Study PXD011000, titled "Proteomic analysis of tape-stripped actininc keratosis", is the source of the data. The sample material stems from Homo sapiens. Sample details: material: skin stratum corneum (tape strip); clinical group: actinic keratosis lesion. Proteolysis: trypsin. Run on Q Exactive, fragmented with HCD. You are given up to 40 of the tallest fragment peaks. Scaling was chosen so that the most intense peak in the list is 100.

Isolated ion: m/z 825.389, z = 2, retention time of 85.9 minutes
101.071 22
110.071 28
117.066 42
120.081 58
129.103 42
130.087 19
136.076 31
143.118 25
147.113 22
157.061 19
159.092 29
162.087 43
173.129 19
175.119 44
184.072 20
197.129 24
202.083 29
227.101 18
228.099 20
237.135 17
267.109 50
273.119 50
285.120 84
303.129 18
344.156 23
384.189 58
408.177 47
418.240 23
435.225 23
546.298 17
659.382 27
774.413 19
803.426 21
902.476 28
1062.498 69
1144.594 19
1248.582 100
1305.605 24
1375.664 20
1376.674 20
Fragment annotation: y10 = 1248.582; b3-H2O = 285.120; y9 = 1062.498; b4-H2O = 384.189; y1 = 175.119; b2 = 202.083; immonium W = 159.092; y8 = 902.476; y6 = 659.382; y4 = 418.240; immonium Q = 101.071; b2-H2O = 184.072; y7 = 774.413; b3 = 303.129; y5 = 546.298
Top candidate: [Carbamidomethyl]-GSTVWC[Carbamidomethyl]QDLQTAAR (confidence 70%)
Observed mass: 1648.763 Da